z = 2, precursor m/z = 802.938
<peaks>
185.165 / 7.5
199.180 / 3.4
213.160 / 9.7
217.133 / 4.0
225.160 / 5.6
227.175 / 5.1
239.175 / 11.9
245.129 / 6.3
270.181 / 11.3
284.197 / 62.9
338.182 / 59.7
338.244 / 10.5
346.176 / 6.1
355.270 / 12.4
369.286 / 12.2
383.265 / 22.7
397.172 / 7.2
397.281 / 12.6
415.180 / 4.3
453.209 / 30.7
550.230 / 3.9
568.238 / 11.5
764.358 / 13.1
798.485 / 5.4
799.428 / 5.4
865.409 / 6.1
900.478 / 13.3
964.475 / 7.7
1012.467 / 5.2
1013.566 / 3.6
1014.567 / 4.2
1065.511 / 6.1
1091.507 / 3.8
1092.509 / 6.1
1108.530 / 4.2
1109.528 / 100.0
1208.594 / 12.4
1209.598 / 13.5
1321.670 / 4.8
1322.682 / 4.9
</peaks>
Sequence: IGIIVPFTPVN(deam)DYR, very strong
Molecular formula: C76H117N17O21
Calculated mass: 1603.8610 Da
Intensity explained: 79%
Backbone bonds with an ion: 9 of 13
Species: Chlorobaculum tepidum
Precursor neutral mass: 1603.861 Da
Stretches of unproven order: I1-I3, P9-V10, Y13-R14
Ions assigned: 338.18 is y2, 453.21 is y3, 568.24 is y4, 764.36 is y6, 865.41 is y7, 1012.47 is y8, 1109.53 is y9, 1208.59 is y10, 1321.67 is y11, 284.20 is b3, 397.28 is b4, 550.23 is y4-18, 1091.51 is y9-18, 1092.51 is y9-17, 369.29 is a4, 185.17 is internal IV-28, 199.18 is internal II-28, 213.16 is internal IV, 217.13 is internal PF-28, 227.18 is internal II, 245.13 is internal PF, 346.18 is internal PFT, 383.27 is internal GIIV, 1209.60 is y10 isotope, 1322.68 is y11 isotope

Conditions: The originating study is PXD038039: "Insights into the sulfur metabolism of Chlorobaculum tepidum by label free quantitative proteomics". The biological source of the sample is Chlorobaculum tepidum TLS. Sample conditions: material: extracellular sulfur globules; time: 40 hours post incubation. Protein cleavage by trypsin. Fragmentation type: HCD.